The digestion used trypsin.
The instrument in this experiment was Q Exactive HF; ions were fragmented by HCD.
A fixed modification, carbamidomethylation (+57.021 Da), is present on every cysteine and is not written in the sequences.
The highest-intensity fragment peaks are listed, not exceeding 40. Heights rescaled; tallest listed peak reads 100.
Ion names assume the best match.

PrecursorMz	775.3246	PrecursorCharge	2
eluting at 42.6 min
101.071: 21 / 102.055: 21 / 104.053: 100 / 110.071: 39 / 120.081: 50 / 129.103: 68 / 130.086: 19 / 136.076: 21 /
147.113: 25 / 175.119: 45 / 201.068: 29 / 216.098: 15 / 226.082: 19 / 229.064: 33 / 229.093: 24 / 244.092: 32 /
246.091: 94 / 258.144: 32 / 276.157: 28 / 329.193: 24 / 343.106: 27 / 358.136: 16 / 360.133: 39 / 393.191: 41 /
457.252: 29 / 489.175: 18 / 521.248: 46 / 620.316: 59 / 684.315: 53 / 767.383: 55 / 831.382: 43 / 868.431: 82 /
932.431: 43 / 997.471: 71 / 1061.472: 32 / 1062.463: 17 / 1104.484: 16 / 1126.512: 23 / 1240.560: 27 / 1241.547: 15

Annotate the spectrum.
y1+ +R 175.119
y3+ +AM[Oxidation] 393.191
y4+ +Q 521.248
y5+ +Y 684.315
y6+ +F 831.382
y7+ +T 932.431
y8+ +E 1061.472
b2+ +MN 246.091
b3+ +N 360.133
b4+ +E 489.175
y3-CH4SO+ 329.193
y4-CH4SO+ 457.252
y5-CH4SO+ 620.316
y6-CH4SO+ 767.383
y7-CH4SO+ 868.431
y8-CH4SO+ 997.471
y9-CH4SO+ 1126.512
y10-CH4SO+ 1240.560
b2-NH3+ 229.064
b3-NH3+ 343.106
NE-CO internal 216.098
NE-H2O internal 226.082
NN internal 229.093
NE internal 244.092
NNE internal 358.136
Q immonium 101.071
E immonium 102.055
M immonium 104.053
F immonium 120.081
Y immonium 136.076

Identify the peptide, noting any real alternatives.
MNNEETFYQAM[Oxidation]R
Probability: 99%

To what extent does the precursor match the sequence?
Theoretical m/z 775.3241; mass error +0.6 ppm.